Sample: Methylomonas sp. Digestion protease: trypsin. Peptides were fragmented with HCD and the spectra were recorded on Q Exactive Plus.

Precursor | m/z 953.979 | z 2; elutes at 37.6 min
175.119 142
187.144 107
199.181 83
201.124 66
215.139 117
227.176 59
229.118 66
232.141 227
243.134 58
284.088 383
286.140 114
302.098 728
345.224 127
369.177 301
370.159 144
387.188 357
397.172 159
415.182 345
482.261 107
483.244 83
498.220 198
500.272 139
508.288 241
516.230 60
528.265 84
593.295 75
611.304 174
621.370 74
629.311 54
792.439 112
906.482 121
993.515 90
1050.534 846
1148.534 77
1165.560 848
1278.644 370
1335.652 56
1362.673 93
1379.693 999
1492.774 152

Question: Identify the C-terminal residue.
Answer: Arginine [R].

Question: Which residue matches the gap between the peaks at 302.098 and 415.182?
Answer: Gap 113.084: leucine or isoleucine (L/I), residue mass 113.084.

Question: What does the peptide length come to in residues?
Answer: 18 amino acid residues.

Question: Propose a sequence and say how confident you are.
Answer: EGDLITIDGSNGNIYLGR (almost certain, 99%)

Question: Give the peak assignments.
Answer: y1 (175.119); y2 (232.141); y3 (345.224); y4 (508.288); y5 (621.370); y7 (792.439); y8 (906.482); y9 (993.515); y10 (1050.534); y11 (1165.560); y12 (1278.644); y13 (1379.693); y14 (1492.774); b3 (302.098); b4 (415.182); b5 (528.265); b6 (629.311); y11-NH3 (1148.534); y13-NH3 (1362.673); b3-H2O (284.088); b4-H2O (397.172); b6-H2O (611.304); a4 (387.188); a5 (500.272); int. IT-CO (187.144); int. LI-CO (199.181); int. DL-CO (201.124); int. IT (215.139); int. LI (227.176); int. DL (229.118); int. GDL (286.140)

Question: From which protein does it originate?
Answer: Pyruvate, phosphate dikinase (A1332_10450, A0A177MN98, Methylomonas methanica), residues 491 to 508 (shared; other genes: 5).

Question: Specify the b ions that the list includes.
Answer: b3, b4, b5 and b6.

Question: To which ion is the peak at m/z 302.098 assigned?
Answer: The identity of the m/z 302.098 peak is b3: the first 3 residues (EGD), charge 1+.